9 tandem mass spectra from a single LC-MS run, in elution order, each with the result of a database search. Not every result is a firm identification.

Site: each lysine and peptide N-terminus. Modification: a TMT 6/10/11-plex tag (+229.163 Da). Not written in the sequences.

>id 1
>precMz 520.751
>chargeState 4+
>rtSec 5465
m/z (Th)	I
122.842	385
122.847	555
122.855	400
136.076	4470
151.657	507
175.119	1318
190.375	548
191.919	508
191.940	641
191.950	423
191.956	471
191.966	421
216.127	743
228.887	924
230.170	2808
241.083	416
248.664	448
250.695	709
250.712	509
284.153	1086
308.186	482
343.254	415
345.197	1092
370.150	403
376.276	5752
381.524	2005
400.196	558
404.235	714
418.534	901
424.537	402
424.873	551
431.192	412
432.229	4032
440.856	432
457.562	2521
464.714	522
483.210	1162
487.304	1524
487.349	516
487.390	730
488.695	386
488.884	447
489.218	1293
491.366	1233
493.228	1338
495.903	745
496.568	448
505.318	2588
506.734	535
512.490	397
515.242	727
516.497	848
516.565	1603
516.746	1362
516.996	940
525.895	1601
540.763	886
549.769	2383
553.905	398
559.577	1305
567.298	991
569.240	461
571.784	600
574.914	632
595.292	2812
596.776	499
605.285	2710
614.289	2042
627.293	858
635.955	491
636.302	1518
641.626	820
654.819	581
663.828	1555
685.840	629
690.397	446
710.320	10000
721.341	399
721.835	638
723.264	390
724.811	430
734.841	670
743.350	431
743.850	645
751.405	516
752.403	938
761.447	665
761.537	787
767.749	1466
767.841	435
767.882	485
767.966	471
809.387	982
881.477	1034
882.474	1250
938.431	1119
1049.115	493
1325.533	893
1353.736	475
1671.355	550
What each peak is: y1 376.276, y2 505.318, y4 690.397, y6^2 464.714, y7^2 515.242, y8^2 571.784, y9^2 636.302, y10^2 685.840, y11^2 743.350, b1 345.197, b2 432.229, b3 595.292, b4 710.320, b5 809.387, b6 938.431, y2-H2O 487.304, y3-H2O^2 308.186, y9-H2O^2 627.293, y11-NH3^2 734.841, a2 404.235, a3 567.298, precursor-NH3^4 516.497, imm Y 136.076, tag ion 230.170, precursor-NH3^4 isotope 516.746, precursor-NH3^4 2nd isotope 516.996, y11^2 isotope 743.850
Interpretation: DSYDVELTEAGQEK with a calcium ion in place of two protons (+37.947 Da) (unlocalised) (90%)

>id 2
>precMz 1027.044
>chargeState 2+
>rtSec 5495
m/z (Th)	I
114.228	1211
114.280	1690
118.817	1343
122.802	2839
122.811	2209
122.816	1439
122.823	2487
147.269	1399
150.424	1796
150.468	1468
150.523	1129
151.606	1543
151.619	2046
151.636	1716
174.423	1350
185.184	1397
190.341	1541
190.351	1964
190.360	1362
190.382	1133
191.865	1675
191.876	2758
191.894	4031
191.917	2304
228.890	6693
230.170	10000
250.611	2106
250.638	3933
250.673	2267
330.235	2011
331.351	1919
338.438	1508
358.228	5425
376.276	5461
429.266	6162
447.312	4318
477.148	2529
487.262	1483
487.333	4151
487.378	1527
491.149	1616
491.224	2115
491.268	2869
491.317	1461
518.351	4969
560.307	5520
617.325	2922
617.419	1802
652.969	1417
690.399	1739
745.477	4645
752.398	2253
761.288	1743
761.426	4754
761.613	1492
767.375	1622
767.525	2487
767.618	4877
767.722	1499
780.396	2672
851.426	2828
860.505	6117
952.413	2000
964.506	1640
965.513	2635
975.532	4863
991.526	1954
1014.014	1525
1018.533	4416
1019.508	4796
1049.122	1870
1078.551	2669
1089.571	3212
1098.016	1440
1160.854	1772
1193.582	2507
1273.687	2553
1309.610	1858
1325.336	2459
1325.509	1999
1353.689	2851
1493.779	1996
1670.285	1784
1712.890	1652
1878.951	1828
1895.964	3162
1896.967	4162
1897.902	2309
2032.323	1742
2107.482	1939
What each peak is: y1 376.276, y2 447.312, y3 518.351, y4 617.419, y5 745.477, y6 860.505, y7 975.532, y8 1089.571, y10 1273.687, y12 1493.779, b1 358.228, b2 429.266, b3 560.307, b4 617.325, b5 780.396, b6 851.426, b7 964.506, b8 1078.551, b9 1193.582, a1 330.235, a5 752.398, precursor-NH3^2 1018.533, tag ion 230.170
Interpretation: QAMGYALNN[Deamidated]DQVAAK (99%)
Calculated monoisotopic mass: 2052.0716 Da

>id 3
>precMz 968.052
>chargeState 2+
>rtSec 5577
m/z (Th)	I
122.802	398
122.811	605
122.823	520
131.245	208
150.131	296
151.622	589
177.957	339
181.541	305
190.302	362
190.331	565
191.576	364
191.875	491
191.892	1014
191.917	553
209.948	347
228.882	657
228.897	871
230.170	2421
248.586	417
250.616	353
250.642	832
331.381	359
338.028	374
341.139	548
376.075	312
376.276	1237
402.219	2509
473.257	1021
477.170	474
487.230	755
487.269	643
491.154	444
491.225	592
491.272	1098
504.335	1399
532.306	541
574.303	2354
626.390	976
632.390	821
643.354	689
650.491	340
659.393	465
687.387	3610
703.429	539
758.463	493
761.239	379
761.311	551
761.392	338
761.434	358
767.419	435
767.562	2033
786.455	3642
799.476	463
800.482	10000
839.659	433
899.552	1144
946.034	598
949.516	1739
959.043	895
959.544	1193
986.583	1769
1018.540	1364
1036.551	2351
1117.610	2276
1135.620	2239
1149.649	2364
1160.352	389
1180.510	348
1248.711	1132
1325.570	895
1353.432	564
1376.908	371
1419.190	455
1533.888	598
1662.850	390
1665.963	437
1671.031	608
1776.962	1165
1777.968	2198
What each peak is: y1 376.276, y2 504.335, y3 632.390, y4 703.429, y5 800.482, y6 899.552, y7 986.583, y8 1149.649, y9 1248.711, y12 1533.888, b2 402.219, b3 473.257, b4 574.303, b5 687.387, b6 786.455, b7 949.516, b8 1036.551, b9 1135.620, b8-H2O 1018.540, b9-H2O 1117.610, a5 659.393, a6 758.463, precursor-H2O^2 959.043, precursor-NH3^2 959.544, tag ion 230.170
Interpretation: GDATLVYSVPAQQK (99%)
Calculated monoisotopic mass: 1934.0879 Da

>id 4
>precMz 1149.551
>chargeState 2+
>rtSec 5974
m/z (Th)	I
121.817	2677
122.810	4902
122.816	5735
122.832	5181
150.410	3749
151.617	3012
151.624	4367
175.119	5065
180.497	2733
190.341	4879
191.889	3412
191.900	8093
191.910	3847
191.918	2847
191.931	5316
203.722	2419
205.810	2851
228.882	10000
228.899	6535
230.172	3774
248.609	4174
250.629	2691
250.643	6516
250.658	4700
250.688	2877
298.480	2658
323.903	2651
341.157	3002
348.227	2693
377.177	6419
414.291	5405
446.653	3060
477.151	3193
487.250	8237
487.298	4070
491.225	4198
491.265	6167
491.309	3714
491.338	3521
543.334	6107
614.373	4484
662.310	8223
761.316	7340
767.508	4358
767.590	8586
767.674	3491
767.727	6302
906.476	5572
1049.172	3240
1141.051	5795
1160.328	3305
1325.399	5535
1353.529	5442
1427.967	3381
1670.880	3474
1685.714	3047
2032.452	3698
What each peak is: y1 175.119, y3 377.177, y6 662.310, b2 414.291, b3 543.334, b4 614.373, b6 906.476, tag ion 230.172
Interpretation: AIEAYEQSGLTEDAVDSDR (90%)
Calculated monoisotopic mass: 2297.0862 Da

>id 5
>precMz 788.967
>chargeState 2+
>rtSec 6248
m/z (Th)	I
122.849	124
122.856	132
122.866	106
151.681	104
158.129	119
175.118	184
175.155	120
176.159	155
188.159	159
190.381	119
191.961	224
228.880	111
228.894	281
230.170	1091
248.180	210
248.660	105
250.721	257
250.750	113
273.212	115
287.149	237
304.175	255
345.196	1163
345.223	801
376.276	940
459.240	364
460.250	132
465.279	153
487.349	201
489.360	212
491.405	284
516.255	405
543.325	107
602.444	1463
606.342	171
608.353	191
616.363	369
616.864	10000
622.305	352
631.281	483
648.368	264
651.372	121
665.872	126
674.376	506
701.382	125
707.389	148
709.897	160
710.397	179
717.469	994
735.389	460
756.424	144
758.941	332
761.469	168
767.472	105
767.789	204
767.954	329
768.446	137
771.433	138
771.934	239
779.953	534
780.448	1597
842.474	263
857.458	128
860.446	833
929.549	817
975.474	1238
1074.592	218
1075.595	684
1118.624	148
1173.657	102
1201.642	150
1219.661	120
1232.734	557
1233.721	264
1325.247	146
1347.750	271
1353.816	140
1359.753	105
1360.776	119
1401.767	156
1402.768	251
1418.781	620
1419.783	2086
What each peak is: y1 376.276, y2 489.360, y3 602.444, y4 717.469, y6 929.549, y6^2 465.279, y7^2 543.325, y8^2 616.864, b1 345.196, b3 648.368, b5 860.446, b6 975.474, b8 1201.642, y8-NH3^2 608.353, precursor-H2O^2 779.953, precursor-NH3^2 780.448, internal-FR 304.175, internal-FRPD 516.255, tag ion 230.170
Interpretation: N[Deamidated]FRPDDLIK (90%)
Calculated monoisotopic mass: 1575.9026 Da

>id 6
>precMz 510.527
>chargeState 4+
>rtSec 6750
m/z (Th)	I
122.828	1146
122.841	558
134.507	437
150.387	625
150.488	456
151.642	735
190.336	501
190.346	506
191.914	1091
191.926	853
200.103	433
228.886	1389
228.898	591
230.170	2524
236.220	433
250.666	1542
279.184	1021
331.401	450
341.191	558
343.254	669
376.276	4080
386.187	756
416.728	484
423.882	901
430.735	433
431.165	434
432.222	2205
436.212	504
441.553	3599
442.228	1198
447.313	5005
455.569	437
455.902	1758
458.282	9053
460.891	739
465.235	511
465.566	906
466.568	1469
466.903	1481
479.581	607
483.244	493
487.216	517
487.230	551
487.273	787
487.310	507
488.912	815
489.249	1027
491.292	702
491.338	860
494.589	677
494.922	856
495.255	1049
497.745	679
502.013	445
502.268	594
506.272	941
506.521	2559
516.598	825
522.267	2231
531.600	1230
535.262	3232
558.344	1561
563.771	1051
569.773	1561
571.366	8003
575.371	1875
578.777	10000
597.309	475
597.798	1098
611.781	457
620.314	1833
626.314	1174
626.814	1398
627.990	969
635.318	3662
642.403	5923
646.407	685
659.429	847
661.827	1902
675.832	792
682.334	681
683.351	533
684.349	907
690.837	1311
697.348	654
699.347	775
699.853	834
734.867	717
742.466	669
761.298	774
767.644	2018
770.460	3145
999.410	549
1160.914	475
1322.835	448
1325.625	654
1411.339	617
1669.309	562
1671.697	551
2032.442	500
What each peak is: y1 376.276, y2 447.313, y3 575.371, y4 646.407, y8^2 535.262, y9^2 578.777, y10^2 635.318, y11^2 699.347, y12^2 734.867, b1 343.254, b2 458.282, b3 571.366, b4 642.403, b5 770.460, y3-NH3 558.344, y7-H2O^2 497.745, y9-H2O^2 569.773, y10-H2O^2 626.314, y11-NH3^2 690.837, a5 742.466, precursor-NH3^4 506.272, internal-AQ 200.103, tag ion 230.170, y10-H2O^2 isotope 626.814, y11^2 isotope 699.853
Interpretation: LDIAQLSGEQAAQAK with a calcium ion in place of two protons (+37.947 Da); the site is not settled (90%)

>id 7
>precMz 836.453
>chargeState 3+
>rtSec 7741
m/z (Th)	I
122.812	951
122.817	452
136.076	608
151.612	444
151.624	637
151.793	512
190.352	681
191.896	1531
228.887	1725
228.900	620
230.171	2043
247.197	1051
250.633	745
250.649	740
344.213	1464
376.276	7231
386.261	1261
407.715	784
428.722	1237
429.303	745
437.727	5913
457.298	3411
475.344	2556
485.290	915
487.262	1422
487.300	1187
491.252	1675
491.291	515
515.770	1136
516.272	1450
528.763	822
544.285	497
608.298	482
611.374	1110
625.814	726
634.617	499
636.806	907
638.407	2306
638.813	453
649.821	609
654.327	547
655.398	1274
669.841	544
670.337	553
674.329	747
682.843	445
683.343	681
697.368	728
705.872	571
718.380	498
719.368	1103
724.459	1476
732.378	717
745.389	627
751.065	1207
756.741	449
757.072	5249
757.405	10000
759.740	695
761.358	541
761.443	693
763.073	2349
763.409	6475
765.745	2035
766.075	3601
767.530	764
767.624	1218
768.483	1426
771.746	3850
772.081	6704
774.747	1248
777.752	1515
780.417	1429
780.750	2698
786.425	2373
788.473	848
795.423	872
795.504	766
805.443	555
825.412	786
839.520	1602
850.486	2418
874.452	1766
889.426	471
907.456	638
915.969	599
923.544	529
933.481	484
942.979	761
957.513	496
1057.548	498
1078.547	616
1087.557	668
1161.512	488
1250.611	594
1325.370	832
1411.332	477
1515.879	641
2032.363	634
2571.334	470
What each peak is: y1 376.276, y2 475.344, y3 638.407, y5 874.452, y5^2 437.727, y6^2 487.262, y9^2 669.841, b1 344.213, b2 457.298, b4 655.398, b5 768.483, b6 839.520, y5-H2O^2 428.722, a2 429.303, imm Y 136.076, tag ion 230.171, y9^2 isotope 670.337
Interpretation: NLPTIAQTTYTTVPDYVK plus an aluminium ion in place of three protons (+23.958 Da), site not determined (90%)

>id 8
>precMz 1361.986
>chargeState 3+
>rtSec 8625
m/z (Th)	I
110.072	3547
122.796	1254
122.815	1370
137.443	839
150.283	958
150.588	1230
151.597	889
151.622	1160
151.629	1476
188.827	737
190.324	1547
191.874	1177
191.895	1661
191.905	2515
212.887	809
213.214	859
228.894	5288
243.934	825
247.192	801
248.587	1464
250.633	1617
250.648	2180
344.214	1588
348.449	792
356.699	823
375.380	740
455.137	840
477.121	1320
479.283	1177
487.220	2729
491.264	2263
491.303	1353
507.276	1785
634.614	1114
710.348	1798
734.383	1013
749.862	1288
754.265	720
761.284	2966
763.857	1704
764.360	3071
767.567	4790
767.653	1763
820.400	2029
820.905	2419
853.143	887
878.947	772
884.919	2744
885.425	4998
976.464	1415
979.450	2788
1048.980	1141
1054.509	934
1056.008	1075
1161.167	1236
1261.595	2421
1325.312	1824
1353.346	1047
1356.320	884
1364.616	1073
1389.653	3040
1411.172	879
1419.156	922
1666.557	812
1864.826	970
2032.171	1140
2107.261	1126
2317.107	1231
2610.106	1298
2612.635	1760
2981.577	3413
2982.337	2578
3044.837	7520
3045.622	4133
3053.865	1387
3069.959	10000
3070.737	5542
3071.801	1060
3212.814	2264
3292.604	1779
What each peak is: y6 710.348, y9 979.450, b1 344.214, b2 507.276, b7 976.464, b10 1261.595, b11 1389.653, b12^2 763.857, b13^2 820.400, b14^2 884.919, b17^2 1054.509, a2 479.283, imm H 110.072, b12^2 isotope 764.360, b13^2 isotope 820.905, b14^2 isotope 885.425
Interpretation: NYPEGADLGDQHLEPIELGTGYGMFGLPGDYTSPSR picked at isotope +1 (90%)
Calculated monoisotopic mass: 4081.9207 Da

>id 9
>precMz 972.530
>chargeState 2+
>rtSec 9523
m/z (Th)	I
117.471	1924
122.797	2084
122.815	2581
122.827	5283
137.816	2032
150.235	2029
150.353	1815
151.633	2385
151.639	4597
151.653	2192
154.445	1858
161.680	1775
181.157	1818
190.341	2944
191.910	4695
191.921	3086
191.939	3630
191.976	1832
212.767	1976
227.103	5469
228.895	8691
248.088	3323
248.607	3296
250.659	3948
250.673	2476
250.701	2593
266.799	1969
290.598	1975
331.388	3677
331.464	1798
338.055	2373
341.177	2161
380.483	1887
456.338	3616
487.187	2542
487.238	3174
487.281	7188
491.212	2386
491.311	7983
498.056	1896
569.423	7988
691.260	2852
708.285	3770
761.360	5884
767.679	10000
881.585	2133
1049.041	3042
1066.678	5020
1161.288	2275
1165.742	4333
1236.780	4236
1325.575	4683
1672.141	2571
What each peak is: y2 248.088, y6 708.285, b2 456.338, b3 569.423, b8 1066.678, b9 1165.742, b10 1236.780, y6-NH3 691.260
Interpretation: LLLPVDSVVAPEFSND (80%)

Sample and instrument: Sample from Lacticaseibacillus rhamnosus. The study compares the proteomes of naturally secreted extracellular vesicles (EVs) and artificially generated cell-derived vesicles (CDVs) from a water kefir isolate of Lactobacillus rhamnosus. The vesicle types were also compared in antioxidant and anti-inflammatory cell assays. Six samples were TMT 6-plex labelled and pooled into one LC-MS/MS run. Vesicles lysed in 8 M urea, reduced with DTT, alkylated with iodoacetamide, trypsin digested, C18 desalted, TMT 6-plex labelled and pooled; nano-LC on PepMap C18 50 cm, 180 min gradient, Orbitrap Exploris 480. The proteins were cleaved with trypsin. Peptide fragmentation: HCD.